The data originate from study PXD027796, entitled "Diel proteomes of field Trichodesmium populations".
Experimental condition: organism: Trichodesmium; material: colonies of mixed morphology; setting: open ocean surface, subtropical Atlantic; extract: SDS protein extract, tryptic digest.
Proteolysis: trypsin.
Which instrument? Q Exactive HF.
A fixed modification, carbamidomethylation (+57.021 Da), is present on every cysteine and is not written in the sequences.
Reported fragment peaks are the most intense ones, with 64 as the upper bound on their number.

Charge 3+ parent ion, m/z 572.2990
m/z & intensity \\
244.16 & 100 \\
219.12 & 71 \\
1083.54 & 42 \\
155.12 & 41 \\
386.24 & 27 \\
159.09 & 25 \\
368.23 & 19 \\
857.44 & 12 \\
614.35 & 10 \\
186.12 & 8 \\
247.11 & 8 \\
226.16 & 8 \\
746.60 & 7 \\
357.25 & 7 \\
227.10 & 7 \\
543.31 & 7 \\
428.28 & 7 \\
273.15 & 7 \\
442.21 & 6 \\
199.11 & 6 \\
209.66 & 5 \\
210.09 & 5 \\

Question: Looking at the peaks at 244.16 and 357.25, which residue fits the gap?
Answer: Taking the difference yields 113.09, in agreement with leucine or isoleucine (L/I), residue mass 113.08.

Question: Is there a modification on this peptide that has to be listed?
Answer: Yep: oxidation on M1.

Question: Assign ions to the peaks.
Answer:
ion	m/z
y(2) +PK	244.16
y(3) +L	357.25
y(4) +A	428.28
y(5) +D	543.31
y(6) +A	614.35
y(8) +GW	857.44
y(10) +PE	1083.54
b(2) +M[Oxidation]V	247.11
y(2)-18	226.16
a(2)	219.12
internal GK	186.12
internal PE-28	199.11
internal PE	227.10
internal SGK	273.15
internal SGKL	386.24
imm. W	159.09

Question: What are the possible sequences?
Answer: M[Oxidation]VSGKLPEGWADALPK
Reliability: very strong

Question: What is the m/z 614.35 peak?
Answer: m/z 614.35 is assigned as y(6), that is, the last 6 residues (ADALPK), charge 1+.

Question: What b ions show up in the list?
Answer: b2.

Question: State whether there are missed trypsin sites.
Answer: 1: after K5.

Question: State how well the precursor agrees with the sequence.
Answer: With a calculated m/z of 572.2993, the error comes to -0.5 ppm.